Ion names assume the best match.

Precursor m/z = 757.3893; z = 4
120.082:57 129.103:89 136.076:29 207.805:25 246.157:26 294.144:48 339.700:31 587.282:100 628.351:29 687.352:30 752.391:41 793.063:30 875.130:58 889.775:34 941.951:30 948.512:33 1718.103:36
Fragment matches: 246.157 y2 +AR; 587.282 y5 +PDE; 294.144 y5++; 120.082 immonium F
Likeliest peptide: FAGEPKDDEANIDKLLKLLDDVPDEAR (confidence 60%)
Neutral mass: 3025.528 Da

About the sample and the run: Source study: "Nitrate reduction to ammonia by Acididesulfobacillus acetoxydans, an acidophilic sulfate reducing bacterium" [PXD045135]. The origin of the sample is Acididesulfobacillus acetoxydans. Sample conditions: strain: DSM 29876; material: cells; medium: anoxic basal medium with glycerol and yeast extract; time: mid-exponential phase; treatment: nitrate as electron acceptor (20 mM nitrate). Digested with trypsin. Data were collected with HCD fragmentation on Orbitrap Exploris 480.